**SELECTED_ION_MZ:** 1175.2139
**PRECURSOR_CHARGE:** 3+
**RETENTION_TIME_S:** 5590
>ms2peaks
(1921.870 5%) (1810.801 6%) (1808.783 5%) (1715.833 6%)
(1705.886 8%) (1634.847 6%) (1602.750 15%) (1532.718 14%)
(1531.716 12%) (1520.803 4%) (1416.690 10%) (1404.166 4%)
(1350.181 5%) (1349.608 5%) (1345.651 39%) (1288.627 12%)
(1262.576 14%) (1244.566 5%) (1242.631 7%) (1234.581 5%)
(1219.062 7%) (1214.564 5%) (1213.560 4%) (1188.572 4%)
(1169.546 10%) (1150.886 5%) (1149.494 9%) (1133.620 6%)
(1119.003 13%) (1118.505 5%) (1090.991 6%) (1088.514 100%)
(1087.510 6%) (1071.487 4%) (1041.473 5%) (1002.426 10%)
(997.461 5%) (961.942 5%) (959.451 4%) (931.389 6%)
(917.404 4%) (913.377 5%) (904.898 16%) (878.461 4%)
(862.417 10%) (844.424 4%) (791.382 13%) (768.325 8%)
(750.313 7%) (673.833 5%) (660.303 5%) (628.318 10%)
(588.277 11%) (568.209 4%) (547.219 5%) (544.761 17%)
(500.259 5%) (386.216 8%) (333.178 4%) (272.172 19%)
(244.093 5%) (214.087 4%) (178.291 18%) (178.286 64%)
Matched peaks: {"y2 +PR": 272.17, "y3 +N": 386.22, "y4 +N": 500.26, "y5 +Q": 628.32, "y6 +Y": 791.38, "y7 +A": 862.42, "y9 +PE": 1088.51, "y9^2": 544.76, "y10^2 +S": 588.28, "y11 +L": 1288.63, "y12 +G": 1345.65, "y13 +A": 1416.69, "y14 +D": 1531.72, "y15 +A": 1602.75, "y16 +I": 1715.83, "b5": 568.21, "b7 +SI": 768.33, "b8 +Y": 931.39, "b9 +A": 1002.43, "b10 +F": 1149.49, "b11 +L": 1262.58, "b12 +S": 1349.61, "b16": 1808.78, "b17 +I": 1921.87, "y9-NH3": 1071.49, "b7-H2O": 750.31, "b8-H2O": 913.38, "b11-H2O": 1244.57, "a11": 1234.58, "parent-NH3^3": 1169.55, "internal-DAG": 244.09, "y14 iso1": 1532.72}
Leading candidate: FM[Oxidation]SDASIYAFLSMEQAIADAGLSPEAYQNNPR - near certain
Elemental formula: C154H231N39O52S2; Intensity explained: 62%; Backbone bonds with an ion: 21 of 31; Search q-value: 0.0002; Protein match: 3-oxoacyl-[acyl-carrier-protein] synthase 1 (fabB, P0A953); Residues: 67-98; Precursor neutral mass: 3522.620 Da; Residues the ladder does not order: F1-A5, S6-I7, M13-A16, P24-E25, P31-R32

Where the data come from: Organism of origin: Escherichia coli. The study examines how the 30S ribosomal subunit is recruited to mRNAs by ribosomal protein bS1 and RNA polymerase, combining cryo-EM, single-molecule fluorescence and whole-cell cross-linking mass spectrometry. These runs are peptide size-exclusion fractions of one cross-linked E. coli sample enriched by RNA polymerase (RpoB) pull-down, each injected once or twice. Recorded for this sample: fraction: peptide SEC fraction 6. The peptides result from digestion with trypsin. Instrument: Orbitrap Fusion Lumos (fragmentation by HCD).